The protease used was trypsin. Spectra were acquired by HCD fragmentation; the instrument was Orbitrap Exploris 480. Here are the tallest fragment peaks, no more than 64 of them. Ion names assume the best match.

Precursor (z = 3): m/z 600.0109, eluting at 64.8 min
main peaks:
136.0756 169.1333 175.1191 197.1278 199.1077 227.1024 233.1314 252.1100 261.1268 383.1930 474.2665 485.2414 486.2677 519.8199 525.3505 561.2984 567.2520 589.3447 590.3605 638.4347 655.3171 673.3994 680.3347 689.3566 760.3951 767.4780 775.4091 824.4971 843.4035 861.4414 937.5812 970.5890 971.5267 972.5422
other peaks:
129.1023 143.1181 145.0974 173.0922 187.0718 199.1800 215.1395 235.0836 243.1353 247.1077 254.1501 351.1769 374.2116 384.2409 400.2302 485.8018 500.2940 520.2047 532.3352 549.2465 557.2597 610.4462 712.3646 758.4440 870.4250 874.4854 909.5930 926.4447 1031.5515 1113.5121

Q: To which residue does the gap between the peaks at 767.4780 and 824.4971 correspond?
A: The two peaks differ by 57.0191; this matches glycine (G), residue mass 57.0215.

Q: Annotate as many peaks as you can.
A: y1 +R at 175.1191 | y4 +PTT at 474.2665 | y5 +S at 561.2984 | y6 +Q at 689.3566 | y7 +A at 760.3951 | y8 +T at 861.4414 | y10 +GL at 1031.5515 | b5 at 525.3505 | b6 +I at 638.4347 | b7 +E at 767.4780 | b7^2 at 384.2409 | b8 +G at 824.4971 | b9 +L at 937.5812 | b10^2 +T at 519.8199 | a9 at 909.5930

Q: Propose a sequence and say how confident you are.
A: RLALAIEGLTAQSPTTR - 99%

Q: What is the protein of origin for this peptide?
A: Glycine--tRNA ligase beta subunit (glyS, A1AZF8), residues 51 to 67.

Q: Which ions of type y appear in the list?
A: y1, y4, y5, y6, y7, y8 and y10.

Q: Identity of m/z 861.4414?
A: For m/z 861.4414, the assignment is y8: the last 8 residues (TAQSPTTR), charge 1+.